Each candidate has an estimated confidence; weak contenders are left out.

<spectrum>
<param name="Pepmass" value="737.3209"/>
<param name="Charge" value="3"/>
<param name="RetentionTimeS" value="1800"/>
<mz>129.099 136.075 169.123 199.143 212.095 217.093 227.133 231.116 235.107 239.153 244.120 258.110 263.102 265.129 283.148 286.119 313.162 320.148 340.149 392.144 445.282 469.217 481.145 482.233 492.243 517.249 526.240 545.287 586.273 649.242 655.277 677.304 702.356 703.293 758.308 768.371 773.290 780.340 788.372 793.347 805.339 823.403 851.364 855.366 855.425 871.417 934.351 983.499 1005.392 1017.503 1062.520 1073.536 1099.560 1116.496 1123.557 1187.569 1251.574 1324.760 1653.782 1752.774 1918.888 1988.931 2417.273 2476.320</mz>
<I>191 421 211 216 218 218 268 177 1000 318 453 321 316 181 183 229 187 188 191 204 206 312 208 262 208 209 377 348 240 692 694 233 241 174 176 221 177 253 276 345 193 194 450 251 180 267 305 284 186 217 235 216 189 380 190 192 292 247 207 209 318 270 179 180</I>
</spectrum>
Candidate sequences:
#1 DFEQEMATAASSSSLEKSYE 0.90
Modifications: none
Error: +1.8 ppm
Peak identities: {"a2": 235.107, "b5": 649.242, "immonium Y": 136.075, "y10": 1116.496, "b2": 263.102, "b8-H2O": 934.351, "y6": 768.371, "b3": 392.144, "b9-H2O": 1005.392}

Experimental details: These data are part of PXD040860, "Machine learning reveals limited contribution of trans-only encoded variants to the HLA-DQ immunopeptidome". Source species: Homo sapiens. Sample conditions: run type: fraction series; strain: IHW09052; material: HLA-homozygous B lymphoblastoid cells; medium: RPMI with 15% fetal bovine serum and sodium pyruvate; extract: HLA-DQ-bound peptides (SPVL3 antibody affinity eluate); fraction: RP-HPLC fraction 23. Protease treatment was omitted before the peptides were measured. For these measurements the instrument was TripleTOF 5600.